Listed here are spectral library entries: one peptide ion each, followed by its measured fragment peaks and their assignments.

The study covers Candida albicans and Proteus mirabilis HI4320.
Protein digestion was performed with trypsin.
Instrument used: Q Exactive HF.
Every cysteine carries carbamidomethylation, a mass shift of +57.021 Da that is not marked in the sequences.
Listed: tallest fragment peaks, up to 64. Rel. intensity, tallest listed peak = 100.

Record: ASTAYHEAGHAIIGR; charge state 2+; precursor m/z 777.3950
136.075 15 immonium Y
136.087 5
159.077 7 b2
171.076 4
173.091 6 int TA
175.119 23 y1
198.087 5
215.114 5 y2-NH3
224.103 25
232.140 27 y2
239.113 8 int HE-CO
242.113 62 b3-H2O
242.149 7
249.098 7 int HE-H2O
260.124 16 b3
266.124 8 int AGH
267.109 22 int HE
273.134 11 int YH-CO
284.102 6
285.156 5
295.138 5
301.129 22 int YH
303.167 6 a4
313.150 41 b4-H2O
320.135 8
328.198 4 y3-NH3
331.161 19 b4
337.162 7 int AGHA
345.224 23 y3
372.164 7 int AYH
379.213 5
423.199 5
430.167 8
449.206 5
450.250 9
458.308 15 y4
466.214 9
473.215 4 int TAYH
476.211 5 b5-H2O
501.207 5 int AYHE
529.345 22 y5
530.786 20 y10(2+)
532.233 4
563.326 5
579.289 7
603.284 19 a6
612.318 5 y11(2+)
613.271 4 b6-H2O
631.281 15 b6
666.404 18 y6
713.396 6
716.346 5
723.425 48 y7
760.325 14 b7
794.462 100 y8
831.362 5 b8
888.365 5
905.494 11 y9-H2O
906.484 7 y9-NH3
923.505 99 y9
1025.450 4 b10
1060.563 73 y10
1223.629 23 y11
1294.667 7 y12
Estimated probability: 0.99

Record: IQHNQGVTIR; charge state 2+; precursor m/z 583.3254
120.081 20
129.102 35
130.086 7
131.118 25
136.076 39
147.113 9
155.093 7
156.076 25
158.092 10 y1-NH3
166.061 9
173.092 14
175.119 53 y1
176.081 7
187.143 9 int TI-CO
195.087 9
207.087 12
215.139 7 int TI
216.402 8
220.118 11
221.103 20
225.123 9 b2-NH3
235.082 12
235.119 24
242.149 9 b2
243.109 9 int NQ
248.114 14
249.097 31
252.109 34 int HN
266.125 23 int QH
283.144 37
284.144 9
288.204 7 y2
294.119 7
300.129 7 int NQG
310.113 7
311.137 10
327.129 6
335.645 10
361.197 7 b3-H2O
362.156 7
363.135 7
372.224 7 y3-NH3
379.209 15 b3
389.249 14 y3
421.194 9
462.754 8 y8(2+)
488.316 7 y4
517.777 9 y9-H2O(2+)
531.240 7
545.340 42 y5
561.220 10
607.370 25
619.295 7
656.373 12 y6-NH3
673.399 34 y6
736.407 14
753.396 7
770.417 14 y7-NH3
787.441 100 y7
798.407 10
907.469 8 y8-NH3
924.499 62 y8
948.488 18
949.479 7
Estimated probability: 0.99